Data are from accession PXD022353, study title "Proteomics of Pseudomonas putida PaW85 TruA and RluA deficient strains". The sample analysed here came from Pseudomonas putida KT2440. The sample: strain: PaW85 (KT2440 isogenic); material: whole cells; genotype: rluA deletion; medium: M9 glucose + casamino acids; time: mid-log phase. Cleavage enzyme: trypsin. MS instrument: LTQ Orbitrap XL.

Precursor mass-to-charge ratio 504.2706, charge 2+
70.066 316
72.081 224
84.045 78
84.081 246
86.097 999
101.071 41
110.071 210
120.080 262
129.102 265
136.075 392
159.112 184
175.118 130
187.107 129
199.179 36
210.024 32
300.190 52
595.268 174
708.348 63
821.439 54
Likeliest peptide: SVLLGMMTR
Estimated confidence: confident
Modified residues: none; Formula: C42H78N12O12S2; Monoisotopic mass: 1006.5304 Da; Precursor error: -3.7 ppm; Bond coverage: 4 of 8; From protein: Flagellum-specific ATP synthase (fliI, Q88ET7); Organism: Pseudomonas putida; Residues the ladder does not order: S1-V2, G5-T8
Ion assignments: 175.118 [y1], 595.268 [y5], 708.348 [y6], 821.439 [y7], 187.107 [b2], 300.190 [b3], 159.112 [a2], 72.081 [imm(V)], 86.097 [imm(L/I)]